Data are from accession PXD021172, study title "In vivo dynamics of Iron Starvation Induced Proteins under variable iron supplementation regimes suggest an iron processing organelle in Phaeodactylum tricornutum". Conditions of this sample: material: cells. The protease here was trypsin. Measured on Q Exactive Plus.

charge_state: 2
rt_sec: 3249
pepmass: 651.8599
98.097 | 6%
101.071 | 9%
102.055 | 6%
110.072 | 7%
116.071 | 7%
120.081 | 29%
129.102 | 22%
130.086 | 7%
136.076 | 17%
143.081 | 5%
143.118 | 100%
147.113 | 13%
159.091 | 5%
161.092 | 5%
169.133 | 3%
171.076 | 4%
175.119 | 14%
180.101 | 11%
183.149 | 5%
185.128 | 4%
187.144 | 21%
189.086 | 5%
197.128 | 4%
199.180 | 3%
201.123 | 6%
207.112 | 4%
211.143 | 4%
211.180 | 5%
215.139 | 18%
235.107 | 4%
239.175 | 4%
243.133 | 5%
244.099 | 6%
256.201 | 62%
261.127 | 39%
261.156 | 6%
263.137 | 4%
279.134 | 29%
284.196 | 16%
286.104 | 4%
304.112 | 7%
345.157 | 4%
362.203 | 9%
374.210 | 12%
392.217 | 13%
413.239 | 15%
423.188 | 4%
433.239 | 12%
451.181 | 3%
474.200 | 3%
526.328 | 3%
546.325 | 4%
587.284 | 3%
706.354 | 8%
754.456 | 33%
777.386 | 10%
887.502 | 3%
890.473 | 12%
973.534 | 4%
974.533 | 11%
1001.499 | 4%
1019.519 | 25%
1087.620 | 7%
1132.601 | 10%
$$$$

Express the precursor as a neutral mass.
Evaluating 2 × (m/z − 1.00728) gives 1301.705 Da.

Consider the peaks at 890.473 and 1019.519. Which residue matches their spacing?
The gap comes to 129.046. The residue that fits is glutamate (E), residue mass 129.043.

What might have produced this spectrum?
{"(cam)-ILELAC(cam)IATNK": "very likely, 85%"}

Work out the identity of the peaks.
immonium E at 102.055 | y1-H2O at 129.102 | y1-NH3 at 130.086 | a1 at 143.118 | y1 at 147.113 | LA internal at 185.128 | LE-CO internal at 215.139 | LE internal at 243.133 | a2 at 256.201 | y2 at 261.156 | b2 at 284.196 | LAC(cam) internal at 345.157 | y3 at 362.203 | b3 at 413.239 | y4 at 433.239 | ELAC(cam) internal at 474.200 | b4 at 526.328 | y5 at 546.325 | y6 at 706.354 | y7 at 777.386 | y8 at 890.473 | y9-H2O at 1001.499 | y9 at 1019.519 | y10 at 1132.601